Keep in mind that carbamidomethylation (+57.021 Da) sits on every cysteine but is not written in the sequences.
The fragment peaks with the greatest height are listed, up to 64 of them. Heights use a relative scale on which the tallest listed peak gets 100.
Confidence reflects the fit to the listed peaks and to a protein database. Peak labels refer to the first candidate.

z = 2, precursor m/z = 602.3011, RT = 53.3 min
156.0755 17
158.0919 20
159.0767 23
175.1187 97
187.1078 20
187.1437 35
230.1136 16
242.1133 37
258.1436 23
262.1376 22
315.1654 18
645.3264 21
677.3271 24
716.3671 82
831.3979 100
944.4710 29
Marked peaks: 158.0919 is y(1)-NH3; 159.0767 is b(2); 175.1187 is y(1); 242.1133 is b(3)-H2O; 645.3264 is y(5); 716.3671 is y(6); 831.3979 is y(7); 944.4710 is y(8)
Peptide call: ASTLDANDQLR
Reliability: confident
Modified residues: none | Molecular formula: C48H82N16O20 | Share of listed intensity explained: 70% | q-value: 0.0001 | Neutral mass: 1202.588 Da

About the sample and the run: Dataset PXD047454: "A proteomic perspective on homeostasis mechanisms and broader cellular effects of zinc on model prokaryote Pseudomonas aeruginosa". Origin (species): Pseudomonas aeruginosa PAO1. Conditions of this sample: material: cells; medium: M9 minimal medium; time: 16 h (mid-log phase). Enzyme used for proteolysis: trypsin. Source instrument: Q Exactive.